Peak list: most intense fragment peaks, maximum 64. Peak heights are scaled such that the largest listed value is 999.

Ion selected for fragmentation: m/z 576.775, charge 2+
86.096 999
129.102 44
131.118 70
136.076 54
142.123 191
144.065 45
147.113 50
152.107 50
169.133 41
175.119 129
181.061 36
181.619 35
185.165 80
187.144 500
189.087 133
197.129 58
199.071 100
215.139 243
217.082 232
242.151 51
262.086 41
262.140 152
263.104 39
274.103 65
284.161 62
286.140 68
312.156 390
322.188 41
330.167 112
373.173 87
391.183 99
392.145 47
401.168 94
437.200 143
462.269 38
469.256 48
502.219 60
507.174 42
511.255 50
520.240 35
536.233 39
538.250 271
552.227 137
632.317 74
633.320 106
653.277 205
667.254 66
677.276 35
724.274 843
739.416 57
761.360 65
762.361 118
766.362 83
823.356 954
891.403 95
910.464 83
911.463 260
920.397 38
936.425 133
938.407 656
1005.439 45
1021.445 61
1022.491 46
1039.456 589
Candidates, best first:
#1 ITN[Deamidated]GLDFEDK | very high, 99%
Formula: C50H77N11O20 | Monoisotopic mass: 1151.5346 Da | Matched intensity: 58% | Bonds covered: 9 of 9 | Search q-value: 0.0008 | Precursor neutral mass: 1151.535 Da | Residues whose order the peaks leave open: none
Fragment matches: y1 at 147.113, y2 at 262.140, y3 at 391.183, y4 at 538.250, y5 at 653.277, y6 at 766.362, y8 at 938.407, y9 at 1039.456, b2 at 215.139, b3 at 330.167, b7 at 762.361, b8 at 891.403, y1-H2O at 129.102, y3-H2O at 373.173, y4-H2O at 520.240, y8-H2O at 920.397, y9-H2O at 1021.445, b2-H2O at 197.129, b3-H2O at 312.156, a2 at 187.144, int TN[Deamidated]-CO at 189.087, int TN[Deamidated]-H2O at 199.071, int TN[Deamidated] at 217.082, int DF at 263.104, int TN[Deamidated]G at 274.103, int N[Deamidated]GL at 286.140, int DFE at 392.145, int N[Deamidated]GLD at 401.168, int DFED at 507.174, imm. L/I at 86.096

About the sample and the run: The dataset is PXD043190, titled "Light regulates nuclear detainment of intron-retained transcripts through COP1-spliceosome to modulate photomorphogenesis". Biological source: Arabidopsis thaliana. Sample conditions: genotype: DCS3 overexpression (HA tag); treatment: immunoprecipitation bait DCS3 (HA tag). For digestion, trypsin was used. Fragmentation: HCD; instrument: Orbitrap Fusion.